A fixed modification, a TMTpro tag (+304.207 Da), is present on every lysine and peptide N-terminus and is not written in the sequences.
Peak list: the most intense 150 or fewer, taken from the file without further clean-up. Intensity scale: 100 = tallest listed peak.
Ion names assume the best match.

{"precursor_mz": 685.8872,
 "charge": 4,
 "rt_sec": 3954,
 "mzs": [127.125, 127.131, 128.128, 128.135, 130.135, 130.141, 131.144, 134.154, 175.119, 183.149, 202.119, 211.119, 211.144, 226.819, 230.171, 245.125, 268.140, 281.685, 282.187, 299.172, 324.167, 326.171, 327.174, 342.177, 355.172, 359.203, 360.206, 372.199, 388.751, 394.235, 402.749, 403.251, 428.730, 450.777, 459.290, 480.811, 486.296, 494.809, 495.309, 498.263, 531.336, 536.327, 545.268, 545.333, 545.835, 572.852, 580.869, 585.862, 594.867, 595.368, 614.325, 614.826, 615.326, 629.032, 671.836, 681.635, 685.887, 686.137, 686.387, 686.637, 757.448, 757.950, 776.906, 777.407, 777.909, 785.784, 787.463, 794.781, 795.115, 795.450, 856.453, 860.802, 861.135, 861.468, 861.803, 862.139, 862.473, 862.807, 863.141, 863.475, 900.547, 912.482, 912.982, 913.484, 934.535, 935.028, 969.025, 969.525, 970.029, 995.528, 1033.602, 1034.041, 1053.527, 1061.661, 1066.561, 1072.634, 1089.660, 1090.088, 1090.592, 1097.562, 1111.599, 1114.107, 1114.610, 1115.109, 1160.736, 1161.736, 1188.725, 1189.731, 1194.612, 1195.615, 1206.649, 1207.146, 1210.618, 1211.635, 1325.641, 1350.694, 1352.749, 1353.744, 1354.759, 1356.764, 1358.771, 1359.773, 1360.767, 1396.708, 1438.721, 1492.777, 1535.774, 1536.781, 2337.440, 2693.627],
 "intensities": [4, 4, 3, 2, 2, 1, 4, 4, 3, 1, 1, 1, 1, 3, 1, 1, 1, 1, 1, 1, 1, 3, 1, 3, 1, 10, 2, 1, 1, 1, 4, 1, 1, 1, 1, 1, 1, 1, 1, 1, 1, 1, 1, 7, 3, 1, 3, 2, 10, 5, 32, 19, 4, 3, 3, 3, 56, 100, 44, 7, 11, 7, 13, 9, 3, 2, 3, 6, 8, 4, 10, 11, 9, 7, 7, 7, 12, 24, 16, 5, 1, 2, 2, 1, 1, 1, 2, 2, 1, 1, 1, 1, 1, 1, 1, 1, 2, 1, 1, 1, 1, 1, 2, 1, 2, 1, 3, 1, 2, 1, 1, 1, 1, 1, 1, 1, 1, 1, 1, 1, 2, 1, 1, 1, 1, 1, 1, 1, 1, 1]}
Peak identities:
reporter ion 127.125
reporter ion 127.131
reporter ion 128.128
reporter ion 128.135
reporter ion 130.135
reporter ion 130.141
reporter ion 131.144
reporter ion 134.154
y1+ 175.119
int(PL-CO) 183.149
int(PL) 211.144
y2-NH3+ 245.125
b2++ 281.685
b2++ iso1 282.187
int(PLD) 326.171
int(PLD) iso1 327.174
y3-NH3+ 342.177
y3+ 359.203
y3+ iso1 360.206
int(SGAR) 372.199
b4-NH3++ 394.235
b4++ 402.749
b4++ iso1 403.251
y8++ 428.730
b5-NH3++ 450.777
b5++ 459.290
b6-NH3++ 486.296
b6++ 494.809
b6++ iso1 495.309
y9-NH3++ 498.263
b7-H2O++ 536.327
y5+ 545.268
b7++ 545.333
b7++ iso1 545.835
b8-H2O++ 585.862
b8++ 594.867
b8++ iso1 595.368
y12++ 614.325
y12++ iso1 614.826
y12++ iso2 615.326
b15+++ 629.032
y13++ 671.836
parent-NH3++++ 681.635
parent++++ 685.887
parent++++ iso1 686.137
parent++++ iso2 686.387
parent++++ iso3 686.637
b11++ 757.448
b11++ iso1 757.950
y15++ 776.906
y15++ iso1 777.407
y15++ iso2 777.909
b4-NH3+ 787.463
b20+++ 794.781
b20+++ iso1 795.115
b20+++ iso2 795.450
y8+ 856.453
b5-NH3+ 900.547
y18++ 912.482
y18++ iso1 912.982
y18++ iso2 913.484
b15-NH3++ 934.535
y19++ 969.025
y19++ iso1 969.525
y19++ iso2 970.029
y9-NH3+ 995.528
a7+ 1061.661
y10-NH3+ 1066.561
b7-NH3+ 1072.634
b7+ 1089.660
y21++ 1090.088
y21++ iso1 1090.592
a8+ 1160.736
a8+ iso1 1161.736
b8+ 1188.725
b8+ iso1 1189.731
y12-NH3+ 1210.618
y13-NH3+ 1325.641
y14-NH3+ 1438.721
y15-NH3+ 1535.774
y15-NH3+ iso1 1536.781
Putative IDs: {"TRLEIATVPLDSGARPTLGEPSR": "99%"}
Calculated mass: 2739.5204 Da | Mass error: -0.3 ppm | Matched intensity: 78%

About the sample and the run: enzyme=trypsin. MS instrument: Orbitrap Fusion Lumos.